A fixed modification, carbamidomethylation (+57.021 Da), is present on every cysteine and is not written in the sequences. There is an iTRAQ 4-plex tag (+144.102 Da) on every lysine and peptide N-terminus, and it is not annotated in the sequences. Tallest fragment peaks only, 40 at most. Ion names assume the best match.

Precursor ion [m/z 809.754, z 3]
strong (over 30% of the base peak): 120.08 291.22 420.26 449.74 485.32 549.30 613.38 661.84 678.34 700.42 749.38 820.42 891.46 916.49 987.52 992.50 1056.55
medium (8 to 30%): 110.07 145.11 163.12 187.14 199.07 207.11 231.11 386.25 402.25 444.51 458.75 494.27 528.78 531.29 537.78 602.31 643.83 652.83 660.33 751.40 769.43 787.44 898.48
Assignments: {"y1": 291.22, "y2": 420.26, "y3": 549.30, "y4": 678.34, "y5": 749.38, "y6": 820.42, "y7": 891.46, "y8": 992.50, "b2": 386.25, "b3": 485.32, "b4": 613.38, "b5": 700.42, "b6": 787.44, "b7": 916.49, "b8": 987.52, "y2-18": 402.25, "y3-18": 531.29, "y4-18": 660.33, "b6-18": 769.43, "b7-18": 898.48, "b9-18": 1056.55, "imm(F)": 120.08, "intact tag": 145.11}
Proposed peptide: IQVQSSEASFTLTAAAEEEK (0.99)
Modified residues: only the fixed ones
Elemental formula: C99[13C]6H171N25[15N]2O38
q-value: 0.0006
Protein match: A-kinase anchor protein 12 (AKAP12, Q02952)
Residues: 1410-1429
Precursor neutral mass: 2426.240 Da
Order not fixed by the main ion series: I1-Q2, S9-L12

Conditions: Derived from Homo sapiens. Recorded for this sample: strain: HCT116; material: cells; health: colorectal cancer; itraq mix: metastatic clone (116, 117) vs non-metastatic parent clone (114, 115). The protein sample was treated with trypsin for digestion. Mass spectrometer: LTQ Orbitrap Velos.